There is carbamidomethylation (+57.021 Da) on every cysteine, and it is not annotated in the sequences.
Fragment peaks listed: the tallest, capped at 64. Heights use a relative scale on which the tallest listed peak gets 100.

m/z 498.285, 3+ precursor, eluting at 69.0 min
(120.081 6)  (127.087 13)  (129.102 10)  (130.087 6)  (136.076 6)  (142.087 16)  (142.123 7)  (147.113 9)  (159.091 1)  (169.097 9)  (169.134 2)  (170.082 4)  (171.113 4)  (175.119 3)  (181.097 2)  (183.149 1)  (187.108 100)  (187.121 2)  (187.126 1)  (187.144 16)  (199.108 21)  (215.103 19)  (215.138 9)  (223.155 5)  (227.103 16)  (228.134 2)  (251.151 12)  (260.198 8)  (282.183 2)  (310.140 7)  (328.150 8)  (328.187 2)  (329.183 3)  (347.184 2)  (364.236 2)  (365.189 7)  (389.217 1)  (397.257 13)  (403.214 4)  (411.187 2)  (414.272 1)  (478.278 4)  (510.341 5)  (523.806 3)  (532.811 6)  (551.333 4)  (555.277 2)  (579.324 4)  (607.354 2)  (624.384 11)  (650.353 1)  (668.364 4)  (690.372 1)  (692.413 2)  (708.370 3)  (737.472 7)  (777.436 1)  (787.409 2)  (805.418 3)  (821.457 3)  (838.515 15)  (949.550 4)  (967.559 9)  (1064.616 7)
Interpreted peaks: 129.102 y1-H2O+, 130.087 y1-NH3+, 147.113 y1+, 171.113 int TP-CO, 181.097 int TP-H2O, 187.108 a2+, 187.144 int IT-CO, 199.108 int TP, 215.103 b2+, 215.138 int IT, 223.155 int LH-CO, 227.103 int PE, 228.134 int IN, 251.151 int LH, 260.198 y2+, 310.140 int TPE-H2O, 328.150 int TPE, 328.187 b3+, 329.183 int TIN, 364.236 int LHL, 397.257 y3+, 478.278 int INLH, 510.341 y4+, 523.806 y9-H2O++, 532.811 y9++, 555.277 int PETIN, 607.354 y5-NH3+, 624.384 y5+, 668.364 int PETINL, 737.472 y6+, 838.515 y7+, 949.550 y8-H2O+, 967.559 y8+, 1064.616 y9+
Likeliest peptide: DVITPETINLHLK, probability 99%
Calculated mass: 1491.8297 Da
Bonds covered: 11 of 12
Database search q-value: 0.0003
Protein: PTS system, IIA component (TDE_0062, Q73RM6)
Residues: 16-28
Protein's organism: Treponema denticola
Neutral mass: 1491.833 Da

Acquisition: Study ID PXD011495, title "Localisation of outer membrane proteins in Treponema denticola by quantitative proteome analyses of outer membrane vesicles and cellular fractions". Source organism: Treponema denticola ATCC 35405. Experimental condition: strain: ATCC 35405. The proteins had been digested by trypsin. Fragmentation: HCD; instrument: Q Exactive.